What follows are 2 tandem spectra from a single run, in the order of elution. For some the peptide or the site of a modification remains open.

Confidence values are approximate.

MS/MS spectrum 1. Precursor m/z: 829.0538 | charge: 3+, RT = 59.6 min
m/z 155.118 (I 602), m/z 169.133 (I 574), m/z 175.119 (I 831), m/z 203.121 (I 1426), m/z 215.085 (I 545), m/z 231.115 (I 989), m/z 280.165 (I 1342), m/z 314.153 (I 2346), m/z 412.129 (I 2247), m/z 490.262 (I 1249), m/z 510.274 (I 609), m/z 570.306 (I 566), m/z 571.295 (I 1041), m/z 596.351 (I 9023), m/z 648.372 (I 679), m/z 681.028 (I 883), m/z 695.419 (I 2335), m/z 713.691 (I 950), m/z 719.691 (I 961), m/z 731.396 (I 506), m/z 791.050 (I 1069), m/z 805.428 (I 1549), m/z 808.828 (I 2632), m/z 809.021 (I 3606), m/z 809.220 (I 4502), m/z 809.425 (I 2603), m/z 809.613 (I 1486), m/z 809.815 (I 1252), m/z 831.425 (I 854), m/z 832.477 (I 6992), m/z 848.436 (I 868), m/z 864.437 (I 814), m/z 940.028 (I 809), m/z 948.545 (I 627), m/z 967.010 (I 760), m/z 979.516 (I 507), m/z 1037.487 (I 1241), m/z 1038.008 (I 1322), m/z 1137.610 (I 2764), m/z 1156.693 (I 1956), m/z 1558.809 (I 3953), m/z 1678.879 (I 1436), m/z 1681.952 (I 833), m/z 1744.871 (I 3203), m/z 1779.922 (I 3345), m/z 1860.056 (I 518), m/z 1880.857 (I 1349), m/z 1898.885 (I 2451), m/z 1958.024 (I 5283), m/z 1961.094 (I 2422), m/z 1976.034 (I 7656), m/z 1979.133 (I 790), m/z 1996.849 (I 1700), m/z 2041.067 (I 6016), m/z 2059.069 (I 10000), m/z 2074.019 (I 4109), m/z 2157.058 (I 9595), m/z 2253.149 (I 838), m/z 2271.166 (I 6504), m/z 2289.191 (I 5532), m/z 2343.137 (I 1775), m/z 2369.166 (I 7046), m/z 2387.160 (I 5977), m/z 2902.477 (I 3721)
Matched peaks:
175.119  y1 +R
596.351  y5
695.419  y6 +V
832.477  y7 +H
1156.693  y10 +PVK
805.428  y14^2
2074.019  y18
231.115  b2 +VM
412.129  b3 +T[+79.9663]
1678.879  y15-98
1779.922  y16-98
1976.034  y18-98
2157.058  y19-98
314.153  b3-98
510.274  b5-98
203.121  a2
Leading candidate: VMT[+79.9663]PVTS[+79.9663]GKTS[+79.9663]PVKHVPQPVR [moderate]; or VMT[+79.9663]PVTS[+79.9663]GKT[+79.9663]SPVKHVPQPVR [very weak]; or VMT[+79.9663]PVT[+79.9663]SGKTS[+79.9663]PVKHVPQPVR [very weak]
The fragments leave the site open.
Neutral mass: 2484.140 Da

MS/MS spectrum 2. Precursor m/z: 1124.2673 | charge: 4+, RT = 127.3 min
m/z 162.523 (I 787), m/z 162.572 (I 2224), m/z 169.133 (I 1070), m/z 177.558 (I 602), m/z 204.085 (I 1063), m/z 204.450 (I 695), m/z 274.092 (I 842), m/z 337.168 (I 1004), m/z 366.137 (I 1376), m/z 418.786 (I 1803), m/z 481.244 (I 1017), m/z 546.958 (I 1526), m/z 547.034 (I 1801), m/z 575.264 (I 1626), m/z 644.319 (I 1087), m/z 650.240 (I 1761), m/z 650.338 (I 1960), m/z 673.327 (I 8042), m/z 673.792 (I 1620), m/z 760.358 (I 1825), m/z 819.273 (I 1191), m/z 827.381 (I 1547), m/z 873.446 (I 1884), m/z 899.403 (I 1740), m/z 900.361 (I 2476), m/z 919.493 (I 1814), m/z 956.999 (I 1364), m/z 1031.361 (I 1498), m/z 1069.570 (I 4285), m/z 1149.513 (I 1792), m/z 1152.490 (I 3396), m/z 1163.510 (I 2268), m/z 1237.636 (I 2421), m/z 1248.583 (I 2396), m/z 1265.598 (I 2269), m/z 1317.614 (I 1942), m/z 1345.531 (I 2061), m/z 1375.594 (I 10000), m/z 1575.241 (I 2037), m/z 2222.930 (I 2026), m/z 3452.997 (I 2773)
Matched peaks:
760.358  y7
873.446  y8 +L
1069.570  y10 +PV
1237.636  y12 +PA
673.327  b6
337.168  b6^2
1265.598  b11
1248.583  b11-17
Leading candidate: RLSDSNFMSNLPN[+0.9840]GY[+79.9663]MSDLQRPDPPQQSPAPVLSPGSQER [very weak]; or RLSDSNFMSNLPNGYMSDLQRPDPPQQS[+79.9663]PAPVLSPGSQER via the M+1 peak [very weak]
Neutral mass: 4493.040 Da

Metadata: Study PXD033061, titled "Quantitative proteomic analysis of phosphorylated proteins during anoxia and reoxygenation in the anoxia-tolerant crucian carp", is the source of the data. Sample from Carassius carassius. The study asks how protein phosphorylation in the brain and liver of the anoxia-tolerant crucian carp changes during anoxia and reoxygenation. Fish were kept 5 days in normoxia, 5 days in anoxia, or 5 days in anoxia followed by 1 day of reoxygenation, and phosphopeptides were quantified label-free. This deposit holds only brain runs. The sample: material: brain; extract: phosphopeptides (TiO2 enrichment). Protein cleavage by trypsin. Data acquired on Q Exactive.